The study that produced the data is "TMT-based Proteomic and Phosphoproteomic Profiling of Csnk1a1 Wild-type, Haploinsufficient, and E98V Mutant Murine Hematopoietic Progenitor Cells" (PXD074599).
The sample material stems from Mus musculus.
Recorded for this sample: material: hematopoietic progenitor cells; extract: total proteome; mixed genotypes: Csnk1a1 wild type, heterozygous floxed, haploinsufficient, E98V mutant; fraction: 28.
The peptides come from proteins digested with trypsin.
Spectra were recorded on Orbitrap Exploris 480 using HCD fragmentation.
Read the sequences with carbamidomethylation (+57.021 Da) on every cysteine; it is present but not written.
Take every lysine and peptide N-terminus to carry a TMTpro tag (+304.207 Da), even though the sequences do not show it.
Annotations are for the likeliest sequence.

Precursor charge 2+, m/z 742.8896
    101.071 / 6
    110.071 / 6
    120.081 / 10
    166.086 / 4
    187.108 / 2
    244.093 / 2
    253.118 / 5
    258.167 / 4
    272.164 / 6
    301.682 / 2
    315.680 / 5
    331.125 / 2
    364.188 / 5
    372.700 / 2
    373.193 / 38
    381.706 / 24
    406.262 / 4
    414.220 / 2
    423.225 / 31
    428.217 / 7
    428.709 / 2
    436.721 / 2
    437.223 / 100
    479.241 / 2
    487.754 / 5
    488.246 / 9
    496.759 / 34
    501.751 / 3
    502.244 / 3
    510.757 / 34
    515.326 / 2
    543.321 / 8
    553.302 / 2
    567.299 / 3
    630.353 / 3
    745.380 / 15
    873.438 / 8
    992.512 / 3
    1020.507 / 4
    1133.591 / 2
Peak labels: y1 +F = 166.086, y2 +S = 253.118, b1 +T = 406.262, b2 +H = 543.321, b3 +S = 630.353, b4 +D = 745.380, b5 +Q = 873.438, b5²⁺ = 437.223, b6 +F = 1020.507, b6²⁺ = 510.757, b7 +L = 1133.591, b7²⁺ = 567.299, b5-H2O²⁺ = 428.217, b5-NH3²⁺ = 428.709, b6-H2O²⁺ = 501.751, b6-NH3²⁺ = 502.244, a2 = 515.326, a6 = 992.512, internal VS = 187.108, internal DQ = 244.093, internal SDQ = 331.125, imm Q = 101.071, imm H = 110.071, imm F = 120.081
Shortlist: {"THSDQFLVSF": "firm, 99%"}
PTMs: only the fixed ones
Theoretical neutral mass: 1483.7632 Da
Precursor error: +1.0 ppm
Share of listed intensity explained: 58%
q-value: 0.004
From protein: ATP synthase F(1) complex subunit gamma, mitochondrial (Atp5f1c, Q91VR2)
Neutral mass: 1483.765 Da
Termini: one end was not made by the enzyme